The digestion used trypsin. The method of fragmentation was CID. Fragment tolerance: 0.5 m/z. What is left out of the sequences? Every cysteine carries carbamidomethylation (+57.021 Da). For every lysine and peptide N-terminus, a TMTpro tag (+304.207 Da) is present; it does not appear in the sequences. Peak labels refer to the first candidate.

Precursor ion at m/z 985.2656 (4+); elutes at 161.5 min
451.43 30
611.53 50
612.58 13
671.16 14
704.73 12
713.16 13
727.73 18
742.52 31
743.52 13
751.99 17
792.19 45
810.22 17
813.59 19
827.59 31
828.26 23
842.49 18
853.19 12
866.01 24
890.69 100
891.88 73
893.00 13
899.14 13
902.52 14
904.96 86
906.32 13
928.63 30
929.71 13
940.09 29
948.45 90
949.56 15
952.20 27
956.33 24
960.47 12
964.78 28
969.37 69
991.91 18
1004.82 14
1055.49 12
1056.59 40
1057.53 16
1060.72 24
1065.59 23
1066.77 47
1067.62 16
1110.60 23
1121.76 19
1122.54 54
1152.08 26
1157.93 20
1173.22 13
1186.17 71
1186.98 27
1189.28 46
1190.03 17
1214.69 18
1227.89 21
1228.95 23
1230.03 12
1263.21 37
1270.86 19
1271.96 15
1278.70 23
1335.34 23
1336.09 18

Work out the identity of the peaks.
451.43 is y1+, 611.53 is y2+, 742.52 is y3+, 813.59 is y4+, 928.63 is y5+, 1270.86 is y8+, 671.16 is b6++, 727.73 is b7++, 792.19 is b8++, 827.59 is b9++, 948.45 is b11++, 991.91 is b12++, 1121.76 is b14++, 612.58 is y2+ isotope, 743.52 is y3+ isotope, 929.71 is y5+ isotope, 1271.96 is y8+ isotope

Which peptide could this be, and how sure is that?
KESEEELEAQISFLQGQLNDLDAMCK 99%

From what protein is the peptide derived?
TBC1 domain family member 5 (TBC1D5, Q92609), residues 582 to 607.

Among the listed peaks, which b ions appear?
b6, b7, b8, b9, b11, b12 and b14.